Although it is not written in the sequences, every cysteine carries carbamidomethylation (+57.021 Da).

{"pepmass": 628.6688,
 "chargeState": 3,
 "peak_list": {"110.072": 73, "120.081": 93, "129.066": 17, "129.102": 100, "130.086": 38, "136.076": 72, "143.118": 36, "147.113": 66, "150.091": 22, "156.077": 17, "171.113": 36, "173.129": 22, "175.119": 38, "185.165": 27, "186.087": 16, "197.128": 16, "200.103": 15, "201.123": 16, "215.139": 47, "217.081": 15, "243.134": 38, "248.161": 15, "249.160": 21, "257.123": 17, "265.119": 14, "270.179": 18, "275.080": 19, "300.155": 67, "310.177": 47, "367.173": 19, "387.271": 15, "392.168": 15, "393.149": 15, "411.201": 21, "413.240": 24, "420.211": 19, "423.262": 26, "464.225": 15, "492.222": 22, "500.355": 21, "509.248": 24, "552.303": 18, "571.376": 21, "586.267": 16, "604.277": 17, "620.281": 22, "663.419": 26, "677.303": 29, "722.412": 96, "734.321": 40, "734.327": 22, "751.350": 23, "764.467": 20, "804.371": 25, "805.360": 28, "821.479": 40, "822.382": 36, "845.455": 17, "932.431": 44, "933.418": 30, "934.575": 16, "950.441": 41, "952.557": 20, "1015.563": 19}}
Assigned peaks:
m/z 147.113: y1 +K
m/z 310.177: y2 +Y
m/z 423.262: y3 +L
m/z 552.303: y4 +E
m/z 722.412: y6 +GL
m/z 821.479: y7 +V
m/z 934.575: y8 +L
m/z 509.248: b5
m/z 751.350: b8 +QGG
m/z 822.382: b9 +A
m/z 950.441: b10 +Q
m/z 129.102: y1-H2O
m/z 130.086: y1-NH3
m/z 392.168: b4-H2O
m/z 393.149: b4-NH3
m/z 492.222: b5-NH3
m/z 620.281: b6-NH3
m/z 677.303: b7-NH3
m/z 734.321: b8-NH3
m/z 367.173: b8-H2O²⁺
m/z 804.371: b9-H2O
m/z 805.360: b9-NH3
m/z 932.431: b10-H2O
m/z 933.418: b10-NH3
m/z 129.066: int. GA
m/z 143.118: int. GL-CO
m/z 171.113: int. GL
m/z 186.087: int. QG
m/z 200.103: int. AQ
m/z 215.139: int. LE-CO
m/z 243.134: int. LE
m/z 257.123: int. GAQ
m/z 300.155: int. GLE
m/z 413.240: int. GLEL
m/z 110.072: imm. H
m/z 136.076: imm. Y
Best match: QSGHVQGGAQLVGLELYK [0.99]
Mods: none | Elemental formula: C83H134N24O26 | Intensity explained: 68% | Backbone bonds with an ion: 10 of 17 | Observed mass: 1882.985 Da | Order taken from the database: Q1-V5, Q6-G8, G13-L14

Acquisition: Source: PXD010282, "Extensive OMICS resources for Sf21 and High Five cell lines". The study's record names Spodoptera frugiperda and Trichoplusia ni. Conditions of this sample: strain: Sf21; material: cells; extract: tryptic peptides, high pH reversed-phase prefractionated; method: MaxQuant Andromeda peak list, HCD FTMS. For digestion, trypsin was used. The software merged each recognised isotope cluster into one peak at charge 1.